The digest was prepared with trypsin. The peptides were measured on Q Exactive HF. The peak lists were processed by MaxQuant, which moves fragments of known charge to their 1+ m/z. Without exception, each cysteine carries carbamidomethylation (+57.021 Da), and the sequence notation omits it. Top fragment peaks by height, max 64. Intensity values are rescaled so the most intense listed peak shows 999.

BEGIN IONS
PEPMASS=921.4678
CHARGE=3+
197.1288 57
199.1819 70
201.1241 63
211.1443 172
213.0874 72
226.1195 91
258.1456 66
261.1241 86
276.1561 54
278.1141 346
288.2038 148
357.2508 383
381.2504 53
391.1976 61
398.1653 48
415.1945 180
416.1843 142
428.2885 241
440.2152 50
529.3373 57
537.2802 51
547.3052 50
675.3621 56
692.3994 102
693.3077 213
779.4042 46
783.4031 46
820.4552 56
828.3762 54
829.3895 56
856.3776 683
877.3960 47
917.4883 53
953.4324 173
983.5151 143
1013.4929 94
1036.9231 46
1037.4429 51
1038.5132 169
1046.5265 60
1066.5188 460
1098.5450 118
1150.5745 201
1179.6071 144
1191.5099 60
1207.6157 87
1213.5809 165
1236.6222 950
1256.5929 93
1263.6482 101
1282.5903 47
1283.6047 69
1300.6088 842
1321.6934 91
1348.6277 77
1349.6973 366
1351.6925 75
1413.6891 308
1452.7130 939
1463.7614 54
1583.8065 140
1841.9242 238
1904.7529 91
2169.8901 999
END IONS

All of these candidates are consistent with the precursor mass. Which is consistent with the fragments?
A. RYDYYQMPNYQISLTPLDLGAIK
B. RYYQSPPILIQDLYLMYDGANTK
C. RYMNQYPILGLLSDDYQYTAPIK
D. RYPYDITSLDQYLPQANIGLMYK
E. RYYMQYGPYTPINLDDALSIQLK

RYMNQYPILGLLSDDYQYTAPIK, option C.

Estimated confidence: 0.99
Labelled peaks: b10 at 1236.6222, y11 at 1300.6088, b6 at 856.3776, b8 at 1066.5188, y3 at 357.2508, b11 at 1349.6973, y12 at 1413.6891, y4 at 428.2885, b5 at 693.3077, b7 at 953.4324, int. PI at 211.1443, y10 at 1213.5809, b9 at 1179.6071, y8 at 983.5151, y14 at 1583.8065, y9 at 1098.5450, y6 at 692.3994, int. YP at 261.1241, y11-H2O iso1 at 1283.6047, int. LS at 201.1241, y5 at 529.3373, b11^2+ at 675.3621, y7 at 820.4552, int. PILG at 381.2504, y11-H2O at 1282.5903, y14-H2O^2+ at 783.4031